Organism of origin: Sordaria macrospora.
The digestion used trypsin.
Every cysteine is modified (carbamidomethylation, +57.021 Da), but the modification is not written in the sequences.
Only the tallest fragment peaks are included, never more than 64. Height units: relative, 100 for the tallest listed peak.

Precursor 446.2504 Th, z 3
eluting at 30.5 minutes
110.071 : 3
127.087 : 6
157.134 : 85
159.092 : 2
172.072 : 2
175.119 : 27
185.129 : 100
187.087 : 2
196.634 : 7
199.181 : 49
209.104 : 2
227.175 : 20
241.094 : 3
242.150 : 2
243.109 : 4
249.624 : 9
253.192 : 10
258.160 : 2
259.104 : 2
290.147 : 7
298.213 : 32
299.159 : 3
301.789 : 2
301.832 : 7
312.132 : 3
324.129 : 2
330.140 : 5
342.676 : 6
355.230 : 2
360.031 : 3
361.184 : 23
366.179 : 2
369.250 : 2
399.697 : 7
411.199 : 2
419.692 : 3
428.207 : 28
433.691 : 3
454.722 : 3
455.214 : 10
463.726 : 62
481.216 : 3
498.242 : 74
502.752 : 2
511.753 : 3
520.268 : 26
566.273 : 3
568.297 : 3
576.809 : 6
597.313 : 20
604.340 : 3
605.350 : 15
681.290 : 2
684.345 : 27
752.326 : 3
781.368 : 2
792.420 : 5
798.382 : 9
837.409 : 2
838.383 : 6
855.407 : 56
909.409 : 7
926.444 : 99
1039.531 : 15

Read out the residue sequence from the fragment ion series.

Precursor record: m/z 446.2504 | charge 3+ | neutral mass 1335.729 Da.

We read the y series from the C-terminus, starting from water plus a proton (19.018):
y1 175.119: +156.101 = R
y2 290.147: +115.028 = D
y3 361.184: +71.037 = A
y4 498.242: +137.058 = H
y5 597.313: +99.071 = V
y6 684.345: +87.032 = S
y7 798.382: +114.037 = N
y8 855.407: +57.025 = G
y9 926.444: +71.037 = A
y10 1039.531: +113.087 = L/I
From the final y ion to the full peptide (MH+): 297.21 = an unassigned stretch

b series, read from the N-terminus, starting from a proton (1.007):
b2 185.129: +184.122 = a gap consistent with A + L/I
b3 298.213: +113.084 = L/I

So far the sequence reads {184.122}LLAGNSVHADR, with masses in place of the unread parts. Leu and Ile weigh the same, so both are written L.

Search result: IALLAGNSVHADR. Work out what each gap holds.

IA accounts for the 184.122 gap (calc. 184.121).
Total: 1335.726 Da calculated, 1335.729 Da from the precursor.

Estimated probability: 99%
Matched peaks:
  175.119 y1
  290.147 y2
  361.184 y3
  498.242 y4
  249.624 y4²⁺
  597.313 y5
  299.159 y5²⁺
  684.345 y6
  342.676 y6²⁺
  798.382 y7
  399.697 y7²⁺
  855.407 y8
  428.207 y8²⁺
  926.444 y9
  463.726 y9²⁺
  1039.531 y10
  520.268 y10²⁺
  576.809 y11²⁺
  185.129 b2
  298.213 b3
  481.216 y4-NH3
  838.383 y8-NH3
  419.692 y8-NH3²⁺
  454.722 y9-H2O²⁺
  455.214 y9-NH3²⁺
  511.753 y10-NH3²⁺
  568.297 y11-NH3²⁺
  157.134 a2
  172.072 int. GN
  199.181 int. LL-CO
  209.104 int. HA
  227.175 int. LL
  241.094 int. GNS-H2O
  242.150 int. LAG
  243.109 int. AGN
  259.104 int. GNS
  324.129 int. HAD
  330.140 int. AGNS
  369.250 int. ALLA
  110.071 imm(H)